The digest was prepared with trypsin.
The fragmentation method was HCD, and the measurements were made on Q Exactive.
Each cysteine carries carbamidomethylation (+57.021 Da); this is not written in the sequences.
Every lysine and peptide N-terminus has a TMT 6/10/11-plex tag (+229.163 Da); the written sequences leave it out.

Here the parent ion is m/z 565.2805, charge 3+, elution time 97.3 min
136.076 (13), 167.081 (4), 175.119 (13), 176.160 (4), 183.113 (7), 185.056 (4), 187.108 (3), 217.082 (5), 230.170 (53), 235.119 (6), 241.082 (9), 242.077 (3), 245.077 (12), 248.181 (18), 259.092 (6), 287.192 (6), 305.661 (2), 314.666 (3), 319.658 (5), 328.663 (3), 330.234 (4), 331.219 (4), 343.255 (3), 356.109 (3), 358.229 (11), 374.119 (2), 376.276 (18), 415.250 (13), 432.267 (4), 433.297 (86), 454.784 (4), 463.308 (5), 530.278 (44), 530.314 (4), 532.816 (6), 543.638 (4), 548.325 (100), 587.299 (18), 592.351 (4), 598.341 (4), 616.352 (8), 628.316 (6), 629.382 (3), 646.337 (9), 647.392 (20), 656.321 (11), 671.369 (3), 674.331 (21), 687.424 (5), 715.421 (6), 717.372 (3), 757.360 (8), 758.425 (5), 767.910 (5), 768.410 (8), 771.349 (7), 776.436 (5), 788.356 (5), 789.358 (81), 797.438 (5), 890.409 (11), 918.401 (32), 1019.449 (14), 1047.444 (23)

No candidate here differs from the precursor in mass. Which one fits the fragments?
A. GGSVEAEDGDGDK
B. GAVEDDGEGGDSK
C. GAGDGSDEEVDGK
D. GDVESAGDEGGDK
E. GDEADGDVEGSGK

GAGDGSDEEVDGK, choice C. A count of matched b and y ions gives 4 for A, 4 for B, 14 for C, 4 for D and 3 for E.

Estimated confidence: near certain, 99%
Fragment assignments: {"internal DE-CO": 217.082, "tag ion": 230.170, "internal EE-H2O": 241.082, "internal DE": 245.077, "internal EE": 259.092, "b1": 287.192, "a2": 330.234, "internal DEE-H2O": 356.109, "b2": 358.229, "internal DEE": 374.119, "y1": 376.276, "b3": 415.250, "y2": 433.297, "b4": 530.278, "y3-H2O": 530.314, "y3": 548.325, "b5": 587.299, "y4-H2O": 629.382, "a6": 646.337, "y4": 647.392, "b6-H2O": 656.321, "b6": 674.331, "y5-H2O": 758.425, "b7-H2O": 771.349, "y5": 776.436, "b7": 789.358, "a8": 890.409, "b8": 918.401, "a9": 1019.449, "b9": 1047.444}